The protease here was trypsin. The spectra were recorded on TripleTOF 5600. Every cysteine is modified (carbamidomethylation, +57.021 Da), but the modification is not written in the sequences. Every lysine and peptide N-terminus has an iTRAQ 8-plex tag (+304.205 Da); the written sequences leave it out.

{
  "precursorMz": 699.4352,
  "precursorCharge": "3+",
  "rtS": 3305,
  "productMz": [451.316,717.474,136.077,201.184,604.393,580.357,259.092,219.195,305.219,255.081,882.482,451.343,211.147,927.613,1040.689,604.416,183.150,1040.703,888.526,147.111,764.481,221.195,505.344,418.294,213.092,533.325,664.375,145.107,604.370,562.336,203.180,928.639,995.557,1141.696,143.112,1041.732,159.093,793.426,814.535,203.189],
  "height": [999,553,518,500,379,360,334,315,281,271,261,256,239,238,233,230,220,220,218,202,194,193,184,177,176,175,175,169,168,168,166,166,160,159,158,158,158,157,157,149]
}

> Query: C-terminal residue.
The residue is lysine (K).

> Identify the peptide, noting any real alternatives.
1. TVVLPIIYEALEK	confident, 99%

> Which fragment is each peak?
451.316 y1 | 580.357 y2 | 764.481 y4 | 604.393 b3 | 717.474 b4 | 814.535 b5 | 927.613 b6 | 1040.703 b7 | 136.077 immonium Y